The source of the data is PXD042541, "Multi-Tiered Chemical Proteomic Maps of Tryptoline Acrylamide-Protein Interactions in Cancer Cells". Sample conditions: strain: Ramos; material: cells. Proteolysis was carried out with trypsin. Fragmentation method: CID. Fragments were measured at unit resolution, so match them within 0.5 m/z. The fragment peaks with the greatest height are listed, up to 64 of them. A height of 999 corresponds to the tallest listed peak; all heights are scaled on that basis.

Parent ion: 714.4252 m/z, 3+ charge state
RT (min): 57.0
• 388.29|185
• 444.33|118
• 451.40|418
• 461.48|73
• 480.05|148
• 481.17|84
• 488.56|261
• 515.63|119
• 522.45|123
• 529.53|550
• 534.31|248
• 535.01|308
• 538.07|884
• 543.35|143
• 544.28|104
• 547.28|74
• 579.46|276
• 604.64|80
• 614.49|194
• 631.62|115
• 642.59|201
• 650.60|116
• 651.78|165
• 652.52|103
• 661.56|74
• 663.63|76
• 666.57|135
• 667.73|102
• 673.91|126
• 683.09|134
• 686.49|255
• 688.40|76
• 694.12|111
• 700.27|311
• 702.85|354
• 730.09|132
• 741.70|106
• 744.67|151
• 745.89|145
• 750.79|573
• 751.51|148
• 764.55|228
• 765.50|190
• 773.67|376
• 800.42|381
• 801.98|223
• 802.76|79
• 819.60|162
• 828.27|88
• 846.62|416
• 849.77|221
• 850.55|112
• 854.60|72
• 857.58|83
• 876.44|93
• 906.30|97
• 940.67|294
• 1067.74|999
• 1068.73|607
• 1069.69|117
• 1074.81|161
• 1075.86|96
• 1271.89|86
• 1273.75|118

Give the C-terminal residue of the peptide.
K, lysine.

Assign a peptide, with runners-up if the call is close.
NSEIVVK(tmtpro)PNLEYK(tmtpro) 0.99

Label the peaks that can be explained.
- 444.33: b4
- 451.40: y1
- 534.31: y6++
- 538.07: b7++
- 543.35: b5
- 604.64: y10+++
- 614.49: y2
- 642.59: b6
- 700.27: b10++
- 750.79: y7++
- 764.55: b11++
- 800.42: y8++
- 849.77: y9++
- 906.30: y10++
- 1067.74: y6
- 1068.73: y6 iso1
- 1074.81: b7
- 1075.86: b7 iso1

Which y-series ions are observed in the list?
y1, y2, y6, y7, y8, y9 and y10.

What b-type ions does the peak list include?
b4, b5, b6, b7, b10 and b11.